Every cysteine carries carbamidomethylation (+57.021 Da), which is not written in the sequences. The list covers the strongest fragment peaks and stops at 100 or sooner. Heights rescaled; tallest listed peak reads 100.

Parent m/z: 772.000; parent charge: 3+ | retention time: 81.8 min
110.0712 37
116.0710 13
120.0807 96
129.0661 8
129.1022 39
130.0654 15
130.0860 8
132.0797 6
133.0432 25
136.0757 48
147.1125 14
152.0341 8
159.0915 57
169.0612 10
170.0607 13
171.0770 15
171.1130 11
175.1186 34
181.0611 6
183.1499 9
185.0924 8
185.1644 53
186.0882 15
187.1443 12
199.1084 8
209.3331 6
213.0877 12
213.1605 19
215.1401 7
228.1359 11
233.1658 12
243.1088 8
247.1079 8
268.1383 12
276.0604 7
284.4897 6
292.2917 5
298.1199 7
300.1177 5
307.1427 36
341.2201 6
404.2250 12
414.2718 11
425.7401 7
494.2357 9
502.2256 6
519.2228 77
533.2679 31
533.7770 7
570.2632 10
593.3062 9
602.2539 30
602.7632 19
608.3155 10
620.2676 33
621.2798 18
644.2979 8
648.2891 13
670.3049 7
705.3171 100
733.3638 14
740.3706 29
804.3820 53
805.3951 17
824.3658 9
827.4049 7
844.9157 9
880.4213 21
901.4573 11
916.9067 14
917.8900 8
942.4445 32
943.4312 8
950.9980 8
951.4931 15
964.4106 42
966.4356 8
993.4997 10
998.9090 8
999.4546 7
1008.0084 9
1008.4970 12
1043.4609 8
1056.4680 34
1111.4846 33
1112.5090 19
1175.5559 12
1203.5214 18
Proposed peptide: (pyro)-QRPEVFSDNM(ox)FCVGDETQR [99%]
Monoisotopic mass: 2312.9790 Da; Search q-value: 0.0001; Protein match: Complement C1r subcomponent-like protein (C1RL, Q9NZP8); Order taken from the database: Q1-R2, P3-E4, T17-Q18
Labelled peaks: 175.1186 y1; 404.2250 y3; 533.2679 y4; 648.2891 y5; 705.3171 y6; 804.3820 y7; 964.4106 y8; 1111.4846 y9; 268.1383 b2; 494.2357 b4; 593.3062 b5; 740.3706 b6; 827.4049 b7; 942.4445 b8; 1056.4680 b9; 1203.5214 b10; 602.2539 b10^2+; 120.0807 imm F; 133.0432 imm C(cam)

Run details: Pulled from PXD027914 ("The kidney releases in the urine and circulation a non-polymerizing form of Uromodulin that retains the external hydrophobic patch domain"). Organism(s): Homo sapiens. Sample details: material: urine; method: Orbitrap Exploris 480, FAIMS 3 compensation voltages, 180 min gradient. Protease for the digest: trypsin. Fragmented using HCD.